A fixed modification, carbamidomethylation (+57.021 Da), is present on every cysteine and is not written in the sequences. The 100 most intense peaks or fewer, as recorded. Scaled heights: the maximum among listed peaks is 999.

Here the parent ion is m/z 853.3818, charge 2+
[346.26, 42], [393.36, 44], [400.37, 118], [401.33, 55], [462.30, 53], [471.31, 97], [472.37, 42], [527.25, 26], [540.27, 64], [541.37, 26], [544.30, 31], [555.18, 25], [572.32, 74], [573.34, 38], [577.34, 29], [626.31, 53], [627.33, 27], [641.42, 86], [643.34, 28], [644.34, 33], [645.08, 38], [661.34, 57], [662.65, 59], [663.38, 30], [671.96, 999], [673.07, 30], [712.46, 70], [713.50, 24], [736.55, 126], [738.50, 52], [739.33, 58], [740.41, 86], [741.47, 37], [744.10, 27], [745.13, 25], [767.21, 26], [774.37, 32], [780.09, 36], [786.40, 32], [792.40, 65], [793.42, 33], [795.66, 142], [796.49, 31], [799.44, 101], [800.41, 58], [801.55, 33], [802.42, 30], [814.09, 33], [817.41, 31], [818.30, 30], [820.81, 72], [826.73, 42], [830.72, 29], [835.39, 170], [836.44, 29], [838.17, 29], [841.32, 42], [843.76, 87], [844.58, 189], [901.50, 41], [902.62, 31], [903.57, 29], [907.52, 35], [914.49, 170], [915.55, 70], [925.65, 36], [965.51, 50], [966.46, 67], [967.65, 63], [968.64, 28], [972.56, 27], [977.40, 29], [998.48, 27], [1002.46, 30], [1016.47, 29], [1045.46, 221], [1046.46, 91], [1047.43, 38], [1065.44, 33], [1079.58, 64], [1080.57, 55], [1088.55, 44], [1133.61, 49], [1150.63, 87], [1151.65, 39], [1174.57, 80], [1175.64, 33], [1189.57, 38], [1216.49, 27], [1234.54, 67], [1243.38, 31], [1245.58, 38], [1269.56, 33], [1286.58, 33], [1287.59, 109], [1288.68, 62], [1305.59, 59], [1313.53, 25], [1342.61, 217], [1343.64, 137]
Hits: {"FSEPAEMDSATFFAR": 0.99}
Modified residues: none
Chemical formula: C76H108N18O25S
Theoretical neutral mass: 1704.7454 Da
Mass error: +2.2 ppm
Cleavages seen: 11 of 14
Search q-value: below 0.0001
Labelled peaks: 346.26 b3-H2O | 393.36 y3 | 400.37 y7^2+ | 540.27 y4 | 541.37 y4 isotope | 641.42 y5 | 643.34 b6-H2O | 661.34 b6 | 671.96 y12^2+ | 712.46 y6 | 713.50 y6 isotope | 736.55 y13^2+ | 774.37 b7-H2O | 792.40 b7 | 793.42 b7 isotope | 799.44 y7 | 800.41 y7 isotope | 844.58 parent-H2O^2+ | 907.52 b8 | 914.49 y8 | 915.55 y8 isotope | 966.46 a9 | 1045.46 y9 | 1046.46 y9 isotope | 1065.44 b10 | 1174.57 y10 | 1175.64 y10 isotope | 1245.58 y11 | 1313.53 b12 | 1342.61 y12 | 1343.64 y12 isotope

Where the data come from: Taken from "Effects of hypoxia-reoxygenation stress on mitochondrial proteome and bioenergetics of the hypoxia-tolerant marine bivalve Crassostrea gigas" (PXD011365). Sampled organism(s): Magallana gigas. Sample details: material: gill mitochondria; extract: phosphoprotein-enriched mitochondrial proteins. The proteins had been digested by trypsin. Fragment tolerance: 0.5 m/z.